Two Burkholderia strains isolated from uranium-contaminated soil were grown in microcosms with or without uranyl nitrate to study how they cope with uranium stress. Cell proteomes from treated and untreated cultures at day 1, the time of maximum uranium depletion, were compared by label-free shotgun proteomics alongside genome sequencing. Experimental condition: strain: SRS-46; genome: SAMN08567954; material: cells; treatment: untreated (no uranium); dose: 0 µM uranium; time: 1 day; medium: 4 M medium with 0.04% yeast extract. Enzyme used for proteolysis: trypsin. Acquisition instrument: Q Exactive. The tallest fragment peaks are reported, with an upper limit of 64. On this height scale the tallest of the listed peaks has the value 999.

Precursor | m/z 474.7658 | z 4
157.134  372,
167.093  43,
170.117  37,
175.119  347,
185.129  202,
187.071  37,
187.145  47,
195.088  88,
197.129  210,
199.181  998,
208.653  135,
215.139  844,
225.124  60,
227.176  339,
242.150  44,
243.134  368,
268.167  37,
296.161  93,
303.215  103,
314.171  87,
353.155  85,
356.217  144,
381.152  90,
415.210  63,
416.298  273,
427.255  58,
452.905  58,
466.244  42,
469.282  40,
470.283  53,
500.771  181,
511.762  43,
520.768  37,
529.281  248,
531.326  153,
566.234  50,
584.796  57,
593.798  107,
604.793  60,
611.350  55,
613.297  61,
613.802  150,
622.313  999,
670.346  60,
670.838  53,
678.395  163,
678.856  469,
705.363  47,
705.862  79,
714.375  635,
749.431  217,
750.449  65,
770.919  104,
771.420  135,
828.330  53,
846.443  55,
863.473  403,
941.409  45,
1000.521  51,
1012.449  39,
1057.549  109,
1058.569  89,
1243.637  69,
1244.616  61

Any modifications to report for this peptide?
No modifications to list.

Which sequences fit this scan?
LLEIALGEGHNAFDLKR - very strong

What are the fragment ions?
{"157.13": "internal IA-CO", "167.09": "internal GH-CO", "175.12": "y1", "185.13": "internal IA", "187.07": "internal GE", "195.09": "internal GH", "199.18": "a2", "208.65": "y3++", "215.14": "internal LE-CO", "225.12": "internal LE-H2O", "227.18": "b2", "242.15": "internal ALG", "243.13": "internal LE", "296.16": "internal EIA-H2O", "303.22": "y2", "314.17": "internal EIA", "356.22": "b3", "381.15": "internal GEGH", "415.21": "y11+++", "416.30": "y3", "427.26": "internal LEIA", "452.91": "y12+++", "500.77": "y8++", "520.77": "y9-NH3++", "529.28": "y9++", "531.33": "y4", "584.80": "y10-H2O++", "593.80": "y10++", "613.80": "y11-NH3++", "622.31": "y11++", "670.35": "y12-NH3++", "678.40": "y5", "678.86": "y12++", "705.36": "y13-H2O++", "705.86": "y13-NH3++", "714.38": "y13++", "749.43": "y6", "770.92": "y14++", "771.42": "y14++ isotope", "846.44": "y7-NH3", "863.47": "y7", "1057.55": "y9"}

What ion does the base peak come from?
The peak at m/z 622.313 is assigned to y11++, which represents the last 11 residues (GEGHNAFDLKR), charge 2+.

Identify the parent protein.
Bifunctional purine biosynthesis protein PurH (purH, A0AB74DC26, Burkholderia ubonensis), residues 357 to 373.

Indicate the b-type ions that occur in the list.
b2 and b3.

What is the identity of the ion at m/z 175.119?
m/z 175.119: y1, the last residue (R), charge 1+.